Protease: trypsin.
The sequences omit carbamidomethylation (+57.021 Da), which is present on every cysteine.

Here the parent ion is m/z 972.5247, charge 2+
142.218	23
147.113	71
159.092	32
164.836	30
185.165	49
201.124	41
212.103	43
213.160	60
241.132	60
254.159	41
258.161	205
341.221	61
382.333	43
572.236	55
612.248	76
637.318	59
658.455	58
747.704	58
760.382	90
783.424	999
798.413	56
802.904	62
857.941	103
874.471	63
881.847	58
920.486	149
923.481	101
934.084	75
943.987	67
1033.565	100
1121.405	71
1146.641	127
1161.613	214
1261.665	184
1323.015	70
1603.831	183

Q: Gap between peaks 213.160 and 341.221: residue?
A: gap=128.061; residue=glutamine (Q); residue mass=128.059

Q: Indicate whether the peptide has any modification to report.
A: No, none to report.

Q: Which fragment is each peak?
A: y1+ = 147.113, a2+ = 185.165, b2+ = 213.160, b3+ = 341.221, internal PPAELE = 637.318, y7+ = 783.424, b7+ = 798.413, y15-NH3++ = 857.941, y8+ = 920.486, y9+ = 1033.565, y10+ = 1146.641, b10+ = 1161.613, y11+ = 1261.665, y14+ = 1603.831

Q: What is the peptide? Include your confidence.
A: VLQNDIDLLHPPAELEK
Confidence: very high, 99%

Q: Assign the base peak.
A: Peak m/z 783.424 -> y7+: the last 7 residues (PPAELEK), charge 1+.